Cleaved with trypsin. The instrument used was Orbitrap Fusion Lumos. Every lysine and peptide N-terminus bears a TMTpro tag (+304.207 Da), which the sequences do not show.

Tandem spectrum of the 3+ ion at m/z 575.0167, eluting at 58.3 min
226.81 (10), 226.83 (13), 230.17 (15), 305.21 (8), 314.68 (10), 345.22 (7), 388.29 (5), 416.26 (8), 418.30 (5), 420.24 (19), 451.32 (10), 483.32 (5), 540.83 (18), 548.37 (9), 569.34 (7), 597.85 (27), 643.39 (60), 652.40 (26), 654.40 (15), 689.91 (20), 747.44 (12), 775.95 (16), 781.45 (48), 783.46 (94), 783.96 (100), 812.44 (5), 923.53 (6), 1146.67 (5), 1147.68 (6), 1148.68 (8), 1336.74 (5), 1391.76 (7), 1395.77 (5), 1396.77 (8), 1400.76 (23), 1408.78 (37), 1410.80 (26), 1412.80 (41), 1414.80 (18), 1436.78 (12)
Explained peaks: [(345.22, "y3 +LGR"), (416.26, "y4 +A"), (643.39, "y6 +NI"), (652.40, "y9^2 +LKD"), (420.24, "b1 +D"), (483.32, "b3^2 +LK"), (540.83, "b4^2 +D"), (597.85, "b5^2 +N"), (654.40, "b6^2 +I"), (689.91, "b7^2 +A"), (569.34, "parent-NH3^3"), (305.21, "tag ion")]
Best candidate: DLKDNIALGR, firm, 99%
Monoisotopic mass: 1722.0285 Da | Precursor error: -0.1 ppm | Explained intensity: 28% | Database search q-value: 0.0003 | Precursor neutral mass: 1722.028 Da | Order taken from the database: L2-K3, L8-R10